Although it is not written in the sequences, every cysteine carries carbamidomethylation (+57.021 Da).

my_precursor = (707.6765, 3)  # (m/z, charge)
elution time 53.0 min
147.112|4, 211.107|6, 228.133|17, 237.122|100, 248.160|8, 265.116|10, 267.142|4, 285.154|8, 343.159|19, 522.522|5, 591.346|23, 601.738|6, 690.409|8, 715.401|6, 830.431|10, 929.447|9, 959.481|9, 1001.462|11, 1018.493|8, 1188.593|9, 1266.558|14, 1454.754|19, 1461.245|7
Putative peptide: TYEDSAPTSHNIDVPFVTK (confidence 90%)
Calculated mass: 2120.0062 Da
Error: +0.7 ppm
Backbone bonds with an ion: 6 of 18
Fragment ions:
147.112 → y1
228.133 → int NI
237.122 → a2
248.160 → y2
265.116 → b2
343.159 → int NID
591.346 → y5
690.409 → y6
1454.754 → y13

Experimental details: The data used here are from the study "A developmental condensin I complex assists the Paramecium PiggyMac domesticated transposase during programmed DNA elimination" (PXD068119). Organism of origin: Paramecium tetraurelia. Proteins were cut into peptides with trypsin. The data come from timsTOF Pro 2.